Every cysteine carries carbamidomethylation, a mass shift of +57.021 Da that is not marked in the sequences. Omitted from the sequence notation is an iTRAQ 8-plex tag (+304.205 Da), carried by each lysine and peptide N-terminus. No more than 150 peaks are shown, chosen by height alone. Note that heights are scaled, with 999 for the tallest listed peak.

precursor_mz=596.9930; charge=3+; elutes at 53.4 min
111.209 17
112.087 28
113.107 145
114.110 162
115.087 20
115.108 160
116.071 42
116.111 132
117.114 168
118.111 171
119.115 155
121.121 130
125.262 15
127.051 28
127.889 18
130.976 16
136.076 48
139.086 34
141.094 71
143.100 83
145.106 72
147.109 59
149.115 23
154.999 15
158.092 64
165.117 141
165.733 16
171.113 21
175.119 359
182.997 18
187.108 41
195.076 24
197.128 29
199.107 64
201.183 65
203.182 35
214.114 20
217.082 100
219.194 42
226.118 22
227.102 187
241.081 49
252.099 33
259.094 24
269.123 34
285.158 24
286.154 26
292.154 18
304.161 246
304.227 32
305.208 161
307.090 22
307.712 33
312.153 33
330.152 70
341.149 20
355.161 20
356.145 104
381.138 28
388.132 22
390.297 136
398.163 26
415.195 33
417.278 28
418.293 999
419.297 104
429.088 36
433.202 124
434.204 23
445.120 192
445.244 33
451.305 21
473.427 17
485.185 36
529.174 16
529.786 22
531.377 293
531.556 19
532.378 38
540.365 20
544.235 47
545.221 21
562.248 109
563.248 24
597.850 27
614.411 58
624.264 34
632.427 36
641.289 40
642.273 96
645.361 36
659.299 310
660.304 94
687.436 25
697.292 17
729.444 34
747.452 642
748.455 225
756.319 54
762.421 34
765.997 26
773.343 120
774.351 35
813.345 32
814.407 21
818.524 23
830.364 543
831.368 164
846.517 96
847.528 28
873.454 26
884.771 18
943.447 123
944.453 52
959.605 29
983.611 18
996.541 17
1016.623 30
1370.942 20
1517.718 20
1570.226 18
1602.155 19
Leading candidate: IITDVIGNPEEER
Confidence: 0.99
Modified residues: only the fixed ones; Chemical formula: C70[13C]7H129N20[15N]O27; Cleavages seen: 12 of 12; Protein: SWI/SNF-related matrix-associated actin-dependent regulator of chromatin subfamily D member 2 (Smarcd2, O54772); Residues: 481-493; Measured neutral mass: 1787.957 Da; Order taken from the database: none
Matched peaks: 175.119 (y1+), 304.161 (y2+), 433.202 (y3+), 562.248 (y4+), 659.299 (y5+), 330.152 (y5++), 773.343 (y6+), 830.364 (y7+), 943.447 (y8+), 418.293 (b1+), 531.377 (b2+), 632.427 (b3+), 747.452 (b4+), 846.517 (b5+), 959.605 (b6+), 1016.623 (b7+), 158.092 (y1-NH3+), 286.154 (y2-H2O+), 415.195 (y3-H2O+), 544.235 (y4-H2O+), 545.221 (y4-NH3+), 641.289 (y5-H2O+), 642.273 (y5-NH3+), 756.319 (y6-NH3+), 813.345 (y7-NH3+), 614.411 (b3-H2O+), 729.444 (b4-H2O+), 390.297 (a1+), 818.524 (a5+), 171.113 (IG internal), 199.107 (PE-CO internal), 217.082 (TD internal), 227.102 (PE internal), 241.081 (EE-H2O internal), 259.094 (EE internal), 269.123 (GNP internal), 285.158 (IGN internal), 341.149 (NPE internal), 356.145 (PEE internal), 388.132 (EEE internal), 398.163 (GNPE internal), 485.185 (PEEE internal), 112.087 (R-NH3 immonium), 305.208 (whole tag), 113.107 (reporter ion), 114.110 (reporter ion), 115.108 (reporter ion), 116.111 (reporter ion), 117.114 (reporter ion), 118.111 (reporter ion), 119.115 (reporter ion), 121.121 (reporter ion), 419.297 (b1+ isotope), 434.204 (y3+ isotope), 532.378 (b2+ isotope), 563.248 (y4+ isotope), 660.304 (y5+ isotope), 748.455 (b4+ isotope), 774.351 (y6+ isotope), 831.368 (y7+ isotope), 847.528 (b5+ isotope), 944.453 (y8+ isotope)

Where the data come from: The sample comes from Rattus rattus. Recorded for this sample: material: INS-1E insulinoma cells; strain: INS-1E. For digestion, trypsin was used. Setup: LTQ Orbitrap Velos, HCD.